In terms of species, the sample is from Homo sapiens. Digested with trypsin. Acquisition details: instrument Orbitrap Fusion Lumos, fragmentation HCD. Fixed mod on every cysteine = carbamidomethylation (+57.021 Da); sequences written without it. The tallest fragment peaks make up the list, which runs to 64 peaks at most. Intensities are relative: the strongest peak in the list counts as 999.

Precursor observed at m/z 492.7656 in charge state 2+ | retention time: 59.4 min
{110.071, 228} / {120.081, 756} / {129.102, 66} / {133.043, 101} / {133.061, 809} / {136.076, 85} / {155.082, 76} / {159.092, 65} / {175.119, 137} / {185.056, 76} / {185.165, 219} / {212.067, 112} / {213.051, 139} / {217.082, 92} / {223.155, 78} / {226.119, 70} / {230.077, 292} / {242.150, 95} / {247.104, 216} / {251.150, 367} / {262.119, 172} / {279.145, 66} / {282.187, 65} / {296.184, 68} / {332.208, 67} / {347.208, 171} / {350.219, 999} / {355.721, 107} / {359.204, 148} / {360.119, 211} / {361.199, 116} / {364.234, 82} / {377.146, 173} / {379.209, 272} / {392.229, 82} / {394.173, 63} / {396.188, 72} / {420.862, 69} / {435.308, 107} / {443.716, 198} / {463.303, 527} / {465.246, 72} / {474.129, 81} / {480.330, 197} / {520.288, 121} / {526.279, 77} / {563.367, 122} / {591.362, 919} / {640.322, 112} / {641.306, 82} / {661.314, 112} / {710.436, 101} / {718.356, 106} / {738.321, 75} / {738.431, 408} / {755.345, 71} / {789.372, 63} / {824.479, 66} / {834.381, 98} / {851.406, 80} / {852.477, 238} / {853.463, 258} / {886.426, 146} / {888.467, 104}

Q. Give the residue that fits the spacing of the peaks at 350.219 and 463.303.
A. Taking the difference yields 113.084, in agreement with leucine or isoleucine (L/I), residue mass 113.084.

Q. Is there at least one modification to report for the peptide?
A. No, none to report.

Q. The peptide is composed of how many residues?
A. Residues: 8.

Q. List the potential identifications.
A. VIHLQFNN
Match probability: 0.98

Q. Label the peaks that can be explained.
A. 350.219: b3, 591.362: b5, 133.061: y1, 120.081: Imm-F, 463.303: b4, 738.431: b6, 251.150: int. IH, 230.077: y2-NH3, 379.209: int. HLQ, 852.477: b7, 110.071: Imm-H, 185.165: a2, 247.104: y2, 377.146: y3-NH3, 262.119: int. FN, 563.367: a5, 435.308: a4, 710.436: a6, 242.150: int. LQ, 364.234: int. IHL, 223.155: int. IH-CO, 526.279: int. HLQF, 755.345: y6-NH3, 296.184: b5^2+, 332.208: b3-H2O, 824.479: a7, 394.173: y3

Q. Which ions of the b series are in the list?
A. b3, b4, b5, b6 and b7.

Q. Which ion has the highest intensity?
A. The ion observed at m/z 350.219 is b3. It represents the first 3 residues (VIH), charge 1+.